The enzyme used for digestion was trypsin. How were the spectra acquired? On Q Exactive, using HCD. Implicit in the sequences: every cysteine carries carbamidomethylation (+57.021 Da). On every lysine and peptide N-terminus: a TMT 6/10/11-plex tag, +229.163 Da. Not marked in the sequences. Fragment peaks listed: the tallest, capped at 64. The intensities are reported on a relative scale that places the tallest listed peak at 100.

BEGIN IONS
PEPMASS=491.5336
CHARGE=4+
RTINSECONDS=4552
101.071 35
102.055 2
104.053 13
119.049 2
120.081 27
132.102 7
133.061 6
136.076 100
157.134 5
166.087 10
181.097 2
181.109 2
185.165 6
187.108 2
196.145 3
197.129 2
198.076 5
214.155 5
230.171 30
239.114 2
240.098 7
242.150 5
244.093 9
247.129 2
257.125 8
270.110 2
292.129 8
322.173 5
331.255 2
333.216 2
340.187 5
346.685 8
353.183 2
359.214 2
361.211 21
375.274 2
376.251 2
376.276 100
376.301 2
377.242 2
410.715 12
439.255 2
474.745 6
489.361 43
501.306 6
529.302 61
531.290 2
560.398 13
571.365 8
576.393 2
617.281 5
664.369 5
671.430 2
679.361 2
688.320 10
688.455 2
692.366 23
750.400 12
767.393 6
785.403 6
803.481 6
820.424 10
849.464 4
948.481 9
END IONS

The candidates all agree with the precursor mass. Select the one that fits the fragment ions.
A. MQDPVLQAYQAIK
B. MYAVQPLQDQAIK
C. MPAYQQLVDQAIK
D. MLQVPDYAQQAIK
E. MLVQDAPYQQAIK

The answer is C, MPAYQQLVDQAIK. Matched b and y ion counts: 5 for A, 6 for B, 10 for C, 5 for D and 5 for E.

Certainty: 99%
Matched peaks:
Imm-Q 101.07
Imm-M 104.05
Imm-Y 136.08
internal QL-CO 214.16
tag ion 230.17
internal QL 242.15
internal DQ 244.09
internal QQ 257.13
internal YQ 292.13
a1 333.22
b1 361.21
y1 376.28
y2 489.36
a3 501.31
b3 529.30
y3 560.40
a4 664.37
y4-NH3 671.43
y4 688.46
b4 692.37
y5 803.48
b5 820.42
b6 948.48